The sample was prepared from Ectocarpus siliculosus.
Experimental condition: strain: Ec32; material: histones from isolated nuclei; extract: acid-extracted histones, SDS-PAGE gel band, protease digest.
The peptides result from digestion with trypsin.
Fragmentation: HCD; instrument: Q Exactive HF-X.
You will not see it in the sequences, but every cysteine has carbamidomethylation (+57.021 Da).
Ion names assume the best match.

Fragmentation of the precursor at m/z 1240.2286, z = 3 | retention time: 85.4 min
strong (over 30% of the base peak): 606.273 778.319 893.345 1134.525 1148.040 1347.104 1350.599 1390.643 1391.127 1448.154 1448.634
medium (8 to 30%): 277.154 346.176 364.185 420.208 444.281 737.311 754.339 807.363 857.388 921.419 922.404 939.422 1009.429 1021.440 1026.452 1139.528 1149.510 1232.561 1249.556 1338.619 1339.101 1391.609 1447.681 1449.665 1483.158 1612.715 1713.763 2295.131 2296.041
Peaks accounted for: 420.208 [y4], 606.273 [y6], 778.319 [y8], 893.345 [y9], 1021.440 [y10], 1134.525 [y11], 1249.556 [y12], 1350.599 [y13], 1449.665 [y14], 1612.715 [y15], 1713.763 [y16], 857.388 [y16^2+], 921.419 [y17^2+], 1148.040 [y21^2+], 1347.104 [y24^2+], 1390.643 [y25^2+], 1483.158 [y27^2+], 277.154 [b2], 364.185 [b3], 754.339 [b6], 939.422 [b8], 1026.452 [b9], 1139.528 [y21-17^2+], 1232.561 [y22-17^2+], 346.176 [b3-18], 737.311 [b6-17], 807.363 [b7-18], 922.404 [b8-17], 1009.429 [b9-17]
Top hit: IYSFNEANSPDWPENLQTYVTDLKN[+0.9840]GDGESGEK [confident, 99%]
Modified residues: deamidation on N25
Chemical formula: C162H236N40O61
Calculated monoisotopic mass: 3717.6595 Da
Intensity explained: 77%
Backbone bonds with an ion: 18 of 32
Protein's organism: Ectocarpus siliculosus
Precursor neutral mass: 3717.664 Da